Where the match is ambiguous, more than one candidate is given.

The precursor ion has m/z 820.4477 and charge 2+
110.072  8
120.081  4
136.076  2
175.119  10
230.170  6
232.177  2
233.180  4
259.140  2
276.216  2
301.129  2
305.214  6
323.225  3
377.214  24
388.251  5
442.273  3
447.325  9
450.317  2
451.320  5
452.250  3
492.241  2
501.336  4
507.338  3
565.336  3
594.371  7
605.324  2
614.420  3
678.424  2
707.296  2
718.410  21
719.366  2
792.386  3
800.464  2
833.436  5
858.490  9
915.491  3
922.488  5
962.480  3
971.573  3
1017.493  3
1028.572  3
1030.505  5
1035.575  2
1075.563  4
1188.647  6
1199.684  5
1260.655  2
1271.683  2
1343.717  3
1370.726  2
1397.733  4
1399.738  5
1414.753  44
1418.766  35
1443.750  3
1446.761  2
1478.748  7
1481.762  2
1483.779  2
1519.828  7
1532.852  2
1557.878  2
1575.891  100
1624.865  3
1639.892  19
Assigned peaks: y_1 (175.119); y_2-NH3 (259.140); tag ion (305.214); y_3 (377.214); b_1 (452.250); y_4 (492.241); b_2-CH4SO (501.336); b_2 (565.336); y_5 (605.324); b_3-CH4SO (614.420); b_3 (678.424); y_6 (718.410); y_7 (833.436); b_5-CH4SO (858.490); b_5 (922.488); y_8 (962.480); b_6-CH4SO (971.573); b_6 (1035.575); y_9 (1075.563); y_10 (1188.647); b_8-CH4SO (1199.684); prec (1639.892)
ID: [TMTpro]-M[Oxidation]IIEDLLDTTR (prob. 99%)
Modifications: a TMTpro tag on the N-terminus and oxidation on M1 | Chemical formula: C64[13C]7H123N15[15N]2O24S | Monoisotopic mass: 1638.8823 Da | Protein: EIF-2-alpha kinase activator GCN1 (GCN1, A0A9F2WDM8) | Taxon: Python bivittatus | Precursor neutral mass: 1638.881 Da | Order not shown by the fragments: none

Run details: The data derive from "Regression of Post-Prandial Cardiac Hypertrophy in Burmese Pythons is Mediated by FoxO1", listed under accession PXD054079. In terms of species, the sample is from Python bivittatus. Experimental condition: material: heart ventricle tissue; mixed: pooled feeding timepoints (TMT multiplex). Protease for the digest: trypsin. Mass spectrometer: Q Exactive HF-X. Fragment m/z values are singly charged equivalents where a charge could be assigned, and as recorded otherwise.